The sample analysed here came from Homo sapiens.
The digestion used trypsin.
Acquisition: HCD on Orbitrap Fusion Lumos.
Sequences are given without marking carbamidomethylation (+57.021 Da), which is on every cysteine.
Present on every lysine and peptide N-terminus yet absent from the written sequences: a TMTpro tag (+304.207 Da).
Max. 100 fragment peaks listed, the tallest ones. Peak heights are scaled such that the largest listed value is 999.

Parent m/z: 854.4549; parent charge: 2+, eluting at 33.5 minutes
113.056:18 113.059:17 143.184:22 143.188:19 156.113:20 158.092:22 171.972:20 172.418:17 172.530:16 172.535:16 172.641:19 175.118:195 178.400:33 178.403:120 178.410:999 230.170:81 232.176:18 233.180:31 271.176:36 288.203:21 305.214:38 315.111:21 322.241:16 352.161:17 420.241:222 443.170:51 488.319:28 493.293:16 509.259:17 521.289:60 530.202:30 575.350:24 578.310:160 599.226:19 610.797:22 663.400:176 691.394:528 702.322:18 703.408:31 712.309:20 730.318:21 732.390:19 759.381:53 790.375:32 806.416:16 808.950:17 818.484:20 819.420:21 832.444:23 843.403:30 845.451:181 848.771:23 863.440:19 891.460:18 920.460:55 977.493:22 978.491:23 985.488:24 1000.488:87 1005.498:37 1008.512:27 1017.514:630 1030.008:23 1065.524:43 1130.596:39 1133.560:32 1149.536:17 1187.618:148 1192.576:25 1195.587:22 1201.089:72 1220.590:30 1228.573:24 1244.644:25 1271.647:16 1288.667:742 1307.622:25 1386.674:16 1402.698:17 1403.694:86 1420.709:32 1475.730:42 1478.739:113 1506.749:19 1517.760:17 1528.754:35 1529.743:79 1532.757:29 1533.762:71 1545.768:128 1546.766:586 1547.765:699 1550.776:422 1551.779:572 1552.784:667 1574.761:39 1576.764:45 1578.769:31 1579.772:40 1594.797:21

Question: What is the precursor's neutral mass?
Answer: Neutral mass = 2 × (m/z − 1.00728) = 1706.895 Da.

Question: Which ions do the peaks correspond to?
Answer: 158.092 is y1-NH3; 175.118 is y1; 271.176 is y2-NH3; 288.203 is y2; 305.214 is whole tag; 315.111 is int PGC; 420.241 is b1; 443.170 is int PGCQ; 488.319 is y4; 493.293 is a2; 509.259 is y9^2; 521.289 is b2; 530.202 is int PGCQS; 575.350 is y5; 578.310 is b3; 663.400 is a4; 691.394 is b4; 703.408 is y6; 845.451 is p-H2O^2; 863.440 is y7; 920.460 is y8; 1000.488 is y9-NH3; 1005.498 is b7; 1017.514 is y9; 1130.596 is y10; 1133.560 is b8; 1187.618 is y11; 1220.590 is b9; 1271.647 is y12-NH3; 1288.667 is y12; 1307.622 is b10; 1402.698 is b11-H2O; 1420.709 is b11

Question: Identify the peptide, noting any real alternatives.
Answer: DTGLPGCQSSLLR
ID confidence: very strong

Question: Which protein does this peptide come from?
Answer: Transcription factor 12 (TCF12, Q99081), residues 123 to 135.